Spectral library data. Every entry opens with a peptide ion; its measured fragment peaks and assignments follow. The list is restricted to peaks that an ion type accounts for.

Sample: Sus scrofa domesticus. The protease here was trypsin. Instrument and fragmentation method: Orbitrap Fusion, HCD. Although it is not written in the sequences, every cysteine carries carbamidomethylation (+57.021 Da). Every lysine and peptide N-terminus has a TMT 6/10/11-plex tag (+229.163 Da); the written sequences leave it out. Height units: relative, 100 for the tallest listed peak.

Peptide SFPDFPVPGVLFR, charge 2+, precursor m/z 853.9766
120.081 | 35 imm. F
175.119 | 23 y1
230.170 | 100 intact tag
254.149 | 11 VPG internal
289.207 | 12 a1
317.202 | 44 b1
367.234 | 8 PGVL internal
436.275 | 22 a2
464.270 | 22 b2
671.387 | 10 y6-NH3
676.349 | 40 b4
688.410 | 16 y6
823.415 | 15 b5
884.530 | 14 y8
1019.535 | 12 b7
1031.599 | 43 y9
1243.677 | 15 y11
Estimated probability: 99%

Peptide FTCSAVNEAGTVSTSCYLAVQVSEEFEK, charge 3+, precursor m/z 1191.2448
120.081 | 17 imm. F
136.075 | 27 imm. Y
230.170 | 85 intact tag
240.097 | 11 EAG-H2O internal
258.108 | 15 EAG internal
376.275 | 100 y1
437.184 | 15 CYL internal
505.318 | 33 y2
652.386 | 30 y3
778.370 | 10 b5-H2O
781.432 | 32 y4
796.387 | 51 b5
895.452 | 58 b6
910.474 | 25 y5
979.493 | 14 y6-H2O
997.503 | 72 y6
1009.498 | 22 b7
1096.570 | 32 y7
1138.541 | 26 b8
1209.568 | 17 b9
1224.629 | 28 y8
1323.694 | 16 y9
1394.727 | 12 y10
Estimated probability: 99%